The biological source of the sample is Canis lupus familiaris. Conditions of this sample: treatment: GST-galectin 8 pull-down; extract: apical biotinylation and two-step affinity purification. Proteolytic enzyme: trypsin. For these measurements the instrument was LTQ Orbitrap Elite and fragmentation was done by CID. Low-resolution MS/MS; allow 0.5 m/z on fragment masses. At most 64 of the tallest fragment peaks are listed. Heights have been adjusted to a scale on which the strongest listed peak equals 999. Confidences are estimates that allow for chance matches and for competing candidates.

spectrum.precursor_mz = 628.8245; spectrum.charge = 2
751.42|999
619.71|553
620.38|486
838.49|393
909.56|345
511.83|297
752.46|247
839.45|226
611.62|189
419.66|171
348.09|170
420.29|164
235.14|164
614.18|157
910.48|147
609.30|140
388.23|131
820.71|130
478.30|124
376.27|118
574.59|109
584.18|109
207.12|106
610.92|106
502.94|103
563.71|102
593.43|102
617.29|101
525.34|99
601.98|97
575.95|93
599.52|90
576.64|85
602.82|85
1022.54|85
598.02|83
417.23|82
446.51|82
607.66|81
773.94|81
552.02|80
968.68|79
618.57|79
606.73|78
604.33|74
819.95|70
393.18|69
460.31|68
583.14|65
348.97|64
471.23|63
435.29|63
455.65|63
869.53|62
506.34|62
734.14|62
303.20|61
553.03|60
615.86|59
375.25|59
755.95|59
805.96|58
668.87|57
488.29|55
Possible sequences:
1. AYLASPEHVNR (99%)
Chemical formula: C55H85N17O17
Explained intensity: 54%
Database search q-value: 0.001
Observed mass: 1255.634 Da
Fragment ions: y3 (388.23), y4 (525.34), y6 (751.42), y6++ (376.27), y7 (838.49), y7++ (419.66), y8 (909.56), y9 (1022.54), y9++ (511.83), y10++ (593.43), b2 (235.14), b3 (348.09), b5 (506.34), b8 (869.53), b8++ (435.29), b5-H2O (488.29), a2 (207.12), a5 (478.30), precursor-H2O++ (619.71), y6 M+1 (752.46), y7 M+1 (839.45), y8 M+1 (910.48)